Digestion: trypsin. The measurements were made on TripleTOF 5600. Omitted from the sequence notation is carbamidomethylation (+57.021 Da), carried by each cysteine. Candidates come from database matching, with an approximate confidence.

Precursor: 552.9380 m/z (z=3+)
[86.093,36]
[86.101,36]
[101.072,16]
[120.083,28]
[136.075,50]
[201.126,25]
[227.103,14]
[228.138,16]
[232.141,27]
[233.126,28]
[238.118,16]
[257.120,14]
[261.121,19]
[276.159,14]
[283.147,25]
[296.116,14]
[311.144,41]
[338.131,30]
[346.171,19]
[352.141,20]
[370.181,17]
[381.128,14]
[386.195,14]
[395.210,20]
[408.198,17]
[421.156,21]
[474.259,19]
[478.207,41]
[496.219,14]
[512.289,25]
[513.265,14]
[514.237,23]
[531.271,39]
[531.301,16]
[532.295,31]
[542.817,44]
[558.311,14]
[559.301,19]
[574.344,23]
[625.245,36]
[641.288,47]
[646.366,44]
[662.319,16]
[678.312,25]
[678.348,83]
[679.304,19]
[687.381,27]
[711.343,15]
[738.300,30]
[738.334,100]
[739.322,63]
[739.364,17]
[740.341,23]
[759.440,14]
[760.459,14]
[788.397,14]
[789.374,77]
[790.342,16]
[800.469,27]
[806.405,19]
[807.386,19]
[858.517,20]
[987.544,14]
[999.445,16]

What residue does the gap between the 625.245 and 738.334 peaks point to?
gap=113.089; residue=leucine or isoleucine (L/I); residue mass=113.084

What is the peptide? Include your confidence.
LCYMGLLQFGPTEK
Probability correct: 0.99

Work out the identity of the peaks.
101.072 -> imm(Q), 120.083 -> imm(F), 136.075 -> imm(Y), 276.159 -> y2, 474.259 -> y4, 513.265 -> y5-H2O, 531.271 -> y5, 625.245 -> b5, 678.348 -> y6, 738.334 -> b6, 788.397 -> y7-H2O, 789.374 -> y7-NH3, 806.405 -> y7